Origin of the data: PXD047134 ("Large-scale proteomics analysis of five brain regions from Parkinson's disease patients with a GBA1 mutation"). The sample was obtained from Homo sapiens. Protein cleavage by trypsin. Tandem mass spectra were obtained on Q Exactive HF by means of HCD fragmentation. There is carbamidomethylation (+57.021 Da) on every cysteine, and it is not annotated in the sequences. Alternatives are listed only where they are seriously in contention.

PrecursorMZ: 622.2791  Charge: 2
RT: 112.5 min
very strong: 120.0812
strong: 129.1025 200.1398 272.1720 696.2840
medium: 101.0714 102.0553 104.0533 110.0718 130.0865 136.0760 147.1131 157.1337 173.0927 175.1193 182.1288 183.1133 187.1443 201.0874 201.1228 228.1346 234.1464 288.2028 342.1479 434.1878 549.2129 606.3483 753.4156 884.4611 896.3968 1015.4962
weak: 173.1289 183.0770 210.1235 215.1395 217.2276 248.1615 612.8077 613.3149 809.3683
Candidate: EAFSLFDKDGD
ID confidence: 99%
Chemical formula: C55H78N12O21; Calculated mass: 1242.5404 Da; Backbone bonds with an ion: 6 of 10; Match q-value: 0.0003; Peptide ends: one end was not made by the enzyme
Explained peaks: Imm-F 120.0812; y6 696.2840; b2 201.0874; a2 173.0927; y8 896.3968; y5 549.2129; y4 434.1878; a1 102.0553; y7 809.3683; b2-H2O 183.0770